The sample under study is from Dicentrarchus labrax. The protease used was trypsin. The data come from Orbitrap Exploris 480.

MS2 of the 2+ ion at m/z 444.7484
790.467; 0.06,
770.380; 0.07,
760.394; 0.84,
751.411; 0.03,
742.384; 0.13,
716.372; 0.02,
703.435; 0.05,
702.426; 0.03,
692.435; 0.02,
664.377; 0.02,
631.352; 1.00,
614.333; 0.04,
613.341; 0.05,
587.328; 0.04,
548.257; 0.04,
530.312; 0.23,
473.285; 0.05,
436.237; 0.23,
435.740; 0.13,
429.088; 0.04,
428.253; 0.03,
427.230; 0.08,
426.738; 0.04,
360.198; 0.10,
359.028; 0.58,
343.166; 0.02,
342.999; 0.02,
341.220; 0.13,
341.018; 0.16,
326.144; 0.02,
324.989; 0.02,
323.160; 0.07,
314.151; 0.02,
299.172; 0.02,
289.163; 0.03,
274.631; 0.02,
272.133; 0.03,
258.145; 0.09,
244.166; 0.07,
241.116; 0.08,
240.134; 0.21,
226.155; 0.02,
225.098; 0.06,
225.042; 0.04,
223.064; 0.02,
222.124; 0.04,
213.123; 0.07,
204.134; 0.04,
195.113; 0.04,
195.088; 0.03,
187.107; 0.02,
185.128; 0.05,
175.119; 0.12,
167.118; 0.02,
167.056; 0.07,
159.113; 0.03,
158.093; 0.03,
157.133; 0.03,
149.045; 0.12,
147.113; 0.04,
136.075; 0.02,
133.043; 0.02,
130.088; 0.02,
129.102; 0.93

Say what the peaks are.
mz,ion
157.133,int LA-CO
158.093,y1-NH3
175.119,y1
185.128,int LA
240.134,b2-H2O
241.116,b2-NH3
258.145,b2
272.133,y2-NH3
289.163,y2
299.172,int LAN
360.198,y3
435.740,p-H2O++
436.237,p-NH3++
473.285,y4
613.341,y6-H2O
631.352,y6
742.384,y7-H2O
760.394,y7

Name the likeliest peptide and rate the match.
* KETGLANR	near certain, 99%

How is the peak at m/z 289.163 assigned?
Ion y2 is the peak at m/z 289.163: the last 2 residues (NR), charge 1+.

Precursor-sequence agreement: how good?
Error -0.3 ppm vs. calculated m/z 444.7485.